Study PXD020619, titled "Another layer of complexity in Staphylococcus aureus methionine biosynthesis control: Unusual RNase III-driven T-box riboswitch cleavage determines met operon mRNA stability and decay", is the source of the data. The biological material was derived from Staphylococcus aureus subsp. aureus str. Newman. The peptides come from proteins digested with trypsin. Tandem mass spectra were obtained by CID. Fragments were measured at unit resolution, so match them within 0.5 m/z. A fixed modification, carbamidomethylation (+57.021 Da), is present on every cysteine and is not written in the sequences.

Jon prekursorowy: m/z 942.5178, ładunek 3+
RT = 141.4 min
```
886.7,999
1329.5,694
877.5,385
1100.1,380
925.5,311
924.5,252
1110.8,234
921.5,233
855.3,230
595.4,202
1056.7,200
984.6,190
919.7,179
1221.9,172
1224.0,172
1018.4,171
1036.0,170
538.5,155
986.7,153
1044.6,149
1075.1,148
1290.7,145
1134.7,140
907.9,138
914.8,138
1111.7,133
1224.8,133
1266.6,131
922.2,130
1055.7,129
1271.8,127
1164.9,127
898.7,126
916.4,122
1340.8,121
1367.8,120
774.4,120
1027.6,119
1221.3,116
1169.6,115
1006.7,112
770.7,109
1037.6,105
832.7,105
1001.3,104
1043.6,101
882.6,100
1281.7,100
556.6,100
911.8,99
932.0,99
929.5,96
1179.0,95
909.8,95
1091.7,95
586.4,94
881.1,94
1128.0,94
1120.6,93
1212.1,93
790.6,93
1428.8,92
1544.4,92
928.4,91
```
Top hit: GLNIELK(+8.01)PLELTEAQLAEVEELTEK(+8.01)
Assignment confidence: very likely, 85%
Molecular formula: C112[13C]12H209N25[15N]4O44; Precursor error: +0.8 ppm; Share of listed intensity explained: 30%; Bond coverage: 11 of 24; Protein: Octanoyltransferase LipM (lipM, A0A0H3K8B7); Position in protein: 242-266; Organism: Staphylococcus aureus
Labelled peaks: 855.3 (y7), 877.5 (b16-H2O^2+ or b16-NH3^2+), 921.5 (b17^2+), 984.6 (y8), 986.7 (b9), 1036.0 (b19^2+), 1037.6 (y9-H2O), 1055.7 (y9), 1100.1 (b20^2+), 1164.9 (b21^2+), 1221.3 (b22^2+), 1271.8 (b23^2+), 1329.5 (b12), 1367.8 (y12)